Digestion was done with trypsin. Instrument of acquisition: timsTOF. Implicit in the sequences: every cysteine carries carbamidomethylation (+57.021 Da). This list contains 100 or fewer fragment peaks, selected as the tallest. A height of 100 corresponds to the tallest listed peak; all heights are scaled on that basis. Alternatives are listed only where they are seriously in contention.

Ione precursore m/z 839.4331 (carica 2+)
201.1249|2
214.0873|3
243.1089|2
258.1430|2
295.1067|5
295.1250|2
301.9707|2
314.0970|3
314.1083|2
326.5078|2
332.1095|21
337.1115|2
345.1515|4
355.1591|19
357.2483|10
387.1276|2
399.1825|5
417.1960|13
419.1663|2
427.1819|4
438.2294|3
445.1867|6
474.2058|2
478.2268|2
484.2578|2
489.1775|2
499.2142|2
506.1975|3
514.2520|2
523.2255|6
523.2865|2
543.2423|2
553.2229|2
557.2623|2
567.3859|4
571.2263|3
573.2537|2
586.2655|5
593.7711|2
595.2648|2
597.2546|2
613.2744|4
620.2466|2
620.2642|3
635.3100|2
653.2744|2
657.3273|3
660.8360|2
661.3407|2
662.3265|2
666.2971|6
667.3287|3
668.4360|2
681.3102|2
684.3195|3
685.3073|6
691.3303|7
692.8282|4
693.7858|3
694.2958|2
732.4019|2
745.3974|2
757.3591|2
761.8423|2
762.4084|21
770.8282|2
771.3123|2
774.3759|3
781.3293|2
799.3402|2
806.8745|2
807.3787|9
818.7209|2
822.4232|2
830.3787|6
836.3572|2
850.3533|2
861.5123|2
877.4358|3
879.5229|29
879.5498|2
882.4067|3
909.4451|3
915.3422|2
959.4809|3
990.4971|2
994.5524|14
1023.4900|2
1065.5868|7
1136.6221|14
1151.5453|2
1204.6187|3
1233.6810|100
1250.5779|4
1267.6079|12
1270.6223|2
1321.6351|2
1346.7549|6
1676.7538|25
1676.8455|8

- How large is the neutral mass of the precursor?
  Result 1676.852 Da; calc: (m/z − 1.00728) × 2.

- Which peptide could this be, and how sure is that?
  ESDLPAADPNTPIPLK (confidence 99%)

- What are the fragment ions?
  - 314.0970: b3-H2O
- 332.1095: b3
- 355.1591: internal PAAD
- 357.2483: y3
- 417.1960: a4
- 427.1819: b4-H2O
- 445.1867: b4
- 523.2865: internal PNTPI
- 567.3859: y5
- 595.2648: b6-H2O
- 613.2744: b6
- 666.2971: b7-H2O
- 668.4360: y6
- 684.3195: b7
- 781.3293: b8-H2O
- 799.3402: b8
- 861.5123: y8-H2O
- 879.5229: y8
- 994.5524: y9
- 1065.5868: y10
- 1136.6221: y11
- 1233.6810: y12
- 1321.6351: b13
- 1346.7549: y13
Apparently also in the isolation window: FM[+15.9949]NPFNM[+15.9949]PNLYQK/2 at m/z 838.38, with y3 438.2294, b5 653.2744, y6 762.4084, y7 909.4451, y8 1023.4900, y10 1267.6079